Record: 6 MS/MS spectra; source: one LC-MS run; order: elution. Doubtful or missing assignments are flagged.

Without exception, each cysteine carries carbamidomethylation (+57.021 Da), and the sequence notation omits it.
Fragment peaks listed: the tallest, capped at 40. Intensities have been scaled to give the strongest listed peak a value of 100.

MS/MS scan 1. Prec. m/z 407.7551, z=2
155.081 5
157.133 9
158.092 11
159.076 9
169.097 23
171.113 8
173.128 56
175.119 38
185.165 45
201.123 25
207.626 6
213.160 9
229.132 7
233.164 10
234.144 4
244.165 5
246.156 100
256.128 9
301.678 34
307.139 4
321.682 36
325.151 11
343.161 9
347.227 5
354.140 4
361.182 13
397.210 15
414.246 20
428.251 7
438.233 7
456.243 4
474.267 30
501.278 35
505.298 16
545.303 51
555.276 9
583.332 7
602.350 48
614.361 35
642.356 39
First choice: LVPGTSIK
Reliability: 90%
Close rivals: none
Assignments: a2+ (185.165); b2+ (213.160); y6++ (301.678); y3+ (347.227); y5+ (505.298); y6+ (602.350)
Further peaks fit a co-eluting peptide: AVPALDAR/2 at m/z 406.73, with b2+ (171.113); y1+ (175.119); y2+ (246.156); y3+ (361.182); y4+ (474.267); y5+ (545.303); y6+ (642.356)

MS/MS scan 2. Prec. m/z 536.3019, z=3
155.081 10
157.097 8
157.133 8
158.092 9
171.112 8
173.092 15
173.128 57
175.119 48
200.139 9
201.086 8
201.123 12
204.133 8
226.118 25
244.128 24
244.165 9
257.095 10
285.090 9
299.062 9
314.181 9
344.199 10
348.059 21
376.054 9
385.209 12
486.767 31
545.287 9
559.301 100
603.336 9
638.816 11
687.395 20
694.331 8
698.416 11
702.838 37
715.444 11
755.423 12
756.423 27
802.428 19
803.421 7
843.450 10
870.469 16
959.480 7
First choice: no peptide assigned

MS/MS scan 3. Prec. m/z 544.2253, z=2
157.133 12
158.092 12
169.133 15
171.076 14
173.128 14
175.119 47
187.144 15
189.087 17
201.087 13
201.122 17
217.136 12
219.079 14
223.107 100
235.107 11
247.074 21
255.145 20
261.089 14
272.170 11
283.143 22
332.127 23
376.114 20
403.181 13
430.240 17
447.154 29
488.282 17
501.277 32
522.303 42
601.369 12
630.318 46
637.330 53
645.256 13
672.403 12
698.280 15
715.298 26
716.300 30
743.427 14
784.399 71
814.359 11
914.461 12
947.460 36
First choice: STVDMEAMFG
Reliability: 90%
Close rivals: none
Assignments: b2-H2O+ (171.076); b2+ (189.087); y2+ (223.107); b4+ (403.181); b6-H2O+ (645.256); b7-H2O+ (716.300)
Further peaks fit a co-eluting peptide: ADRDDAAVAAALEALR/3 at m/z 543.29, with y1+ (175.119); y4+ (488.282); y5+ (601.369); y6+ (672.403); b7+ (715.298)

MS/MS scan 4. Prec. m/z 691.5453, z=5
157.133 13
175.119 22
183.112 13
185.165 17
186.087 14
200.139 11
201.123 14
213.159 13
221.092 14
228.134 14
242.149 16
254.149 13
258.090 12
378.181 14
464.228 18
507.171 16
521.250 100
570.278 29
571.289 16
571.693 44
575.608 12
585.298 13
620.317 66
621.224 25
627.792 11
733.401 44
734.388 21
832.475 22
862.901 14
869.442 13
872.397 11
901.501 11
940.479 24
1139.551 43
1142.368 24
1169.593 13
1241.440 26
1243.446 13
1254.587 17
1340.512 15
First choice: LQGARDEVATGAISGAVGTFANIDPAVEEHVCAK
Reliability: 60%
Close rivals: none
Assignments: y2-H2O+ (200.139); y2-NH3+ (201.123); int(GAV) (228.134); b2+ (242.149); y3+ (378.181); y10++ (570.278); b12++ (585.298); y11++ (627.792); b8+ (869.442); y7+ (872.397); b9+ (940.479); y10+ (1139.551); b12+ (1169.593); y11+ (1254.587)

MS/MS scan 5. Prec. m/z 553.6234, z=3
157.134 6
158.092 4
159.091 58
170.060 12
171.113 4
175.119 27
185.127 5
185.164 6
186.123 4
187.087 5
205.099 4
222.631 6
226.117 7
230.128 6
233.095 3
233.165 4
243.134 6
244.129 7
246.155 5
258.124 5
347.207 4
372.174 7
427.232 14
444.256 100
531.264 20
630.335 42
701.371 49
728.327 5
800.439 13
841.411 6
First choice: AATMLEELVAWPTAR
Reliability: 99%
Close rivals: none
Assignments: y1-NH3+ (158.092); imm W (159.091); int(VA) (171.113); y1+ (175.119); int(TM-CO) (205.099); y4++ (222.631); b3-H2O+ (226.117); int(AW-CO) (230.128); int(TM) (233.095); int(LE) (243.134); b3+ (244.129); y2+ (246.155); int(AW) (258.124); y3+ (347.207); int(LEE) (372.174); y4-NH3+ (427.232); y4+ (444.256); y5+ (630.335); y6+ (701.371); b7-H2O+ (728.327); y7+ (800.439); b8-H2O+ (841.411)

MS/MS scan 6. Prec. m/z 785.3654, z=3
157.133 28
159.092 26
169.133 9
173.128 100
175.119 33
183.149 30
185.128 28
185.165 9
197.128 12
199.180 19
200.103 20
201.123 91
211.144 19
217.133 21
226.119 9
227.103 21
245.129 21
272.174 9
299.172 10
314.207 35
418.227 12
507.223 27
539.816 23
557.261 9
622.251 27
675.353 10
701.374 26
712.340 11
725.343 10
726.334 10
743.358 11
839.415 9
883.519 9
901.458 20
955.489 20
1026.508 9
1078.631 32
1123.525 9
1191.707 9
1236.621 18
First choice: ALEENSVIVAQMTPFFDDEAAG
Reliability: 60%
Close rivals: none
Assignments: a2+ (157.133); b2+ (185.128); y3-H2O+ (200.103); b5+ (557.261); b7-H2O+ (725.343); b7-NH3+ (726.334); b7+ (743.358); b8-NH3+ (839.415)

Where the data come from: Species listed for the study: Alteromonas macleodii and Ruegeria pomeroyi DSS-3. Conditions of this sample: strain: DSS-3; material: cells; medium: acetate. The digesting enzyme was trypsin. Acquired on Orbitrap Fusion.